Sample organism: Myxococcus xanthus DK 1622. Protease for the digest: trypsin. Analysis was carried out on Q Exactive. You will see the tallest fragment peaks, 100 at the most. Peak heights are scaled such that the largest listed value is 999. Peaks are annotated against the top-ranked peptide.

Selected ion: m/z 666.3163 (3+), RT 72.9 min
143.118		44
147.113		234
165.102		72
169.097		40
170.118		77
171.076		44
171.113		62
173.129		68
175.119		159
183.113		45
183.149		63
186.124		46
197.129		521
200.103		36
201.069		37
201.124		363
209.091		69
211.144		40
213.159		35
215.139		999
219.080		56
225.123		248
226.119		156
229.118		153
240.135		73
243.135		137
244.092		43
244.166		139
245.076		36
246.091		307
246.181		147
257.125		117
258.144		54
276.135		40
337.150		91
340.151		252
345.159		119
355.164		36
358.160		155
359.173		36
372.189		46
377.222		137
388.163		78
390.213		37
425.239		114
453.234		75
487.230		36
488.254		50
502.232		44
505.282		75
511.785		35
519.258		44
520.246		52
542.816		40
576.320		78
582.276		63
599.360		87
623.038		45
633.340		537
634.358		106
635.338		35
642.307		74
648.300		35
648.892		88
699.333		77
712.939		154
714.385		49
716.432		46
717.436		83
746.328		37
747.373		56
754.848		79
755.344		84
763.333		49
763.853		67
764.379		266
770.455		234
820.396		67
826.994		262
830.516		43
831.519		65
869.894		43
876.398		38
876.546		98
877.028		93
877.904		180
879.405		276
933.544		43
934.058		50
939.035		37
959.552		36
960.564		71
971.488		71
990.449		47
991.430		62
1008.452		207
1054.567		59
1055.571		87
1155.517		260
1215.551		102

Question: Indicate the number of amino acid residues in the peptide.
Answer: 17 residues in total.

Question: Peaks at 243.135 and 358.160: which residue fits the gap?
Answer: The interval measures 115.025 and matches aspartate (D), residue mass 115.027.

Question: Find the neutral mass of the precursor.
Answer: Applying (m/z − 1.00728) × 3 yields 1995.927 Da.

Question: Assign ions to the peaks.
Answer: 147.113 -> y1 +K, 246.181 -> y2 +V, 377.222 -> y3 +M, 505.282 -> y4 +Q, 576.320 -> y5 +A, 633.340 -> y6 +G, 764.379 -> y7 +M, 879.405 -> y8 +N[+0.9840], 1008.452 -> y9 +E, 1155.517 -> y10 +F, 642.307 -> y11²⁺ +K, 699.333 -> y12²⁺ +N, 763.853 -> y13²⁺ +E, 820.396 -> y14²⁺ +L, 877.904 -> y15²⁺ +D, 243.135 -> b2 +EI, 358.160 -> b3 +D, 488.254 -> y4-NH3, 990.449 -> y9-H2O, 991.430 -> y9-NH3, 754.848 -> y13-H2O²⁺, 755.344 -> y13-NH3²⁺, 225.123 -> b2-H2O, 340.151 -> b3-H2O, 453.234 -> b4-H2O, 582.276 -> b5-H2O, 971.488 -> b8-H2O, 1215.551 -> b10-H2O, 215.139 -> a2, 200.103 -> AQ internal, 201.124 -> ID-CO internal, 229.118 -> ID internal, 244.092 -> EN internal, 245.076 -> EN[+0.9840] internal, 257.125 -> GAQ internal, 359.173 -> QMV internal, 372.189 -> ENK internal, 388.163 -> MGAQ internal, 390.213 -> NKF internal, 519.258 -> ENKF internal

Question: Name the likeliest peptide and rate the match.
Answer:
1. EIDLENKFEN[+0.9840]MGAQMVK [99%]

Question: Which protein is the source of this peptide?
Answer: Chaperonin GroEL 1 (groEL1, Q1D3Y5), residues 59 to 75.

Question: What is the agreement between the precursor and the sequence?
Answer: The theoretical value, m/z 666.3167, yields a relative error of -0.5 ppm.

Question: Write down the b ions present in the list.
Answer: b2 and b3.

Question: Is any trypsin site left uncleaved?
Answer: The number of missed sites is 1: after K7.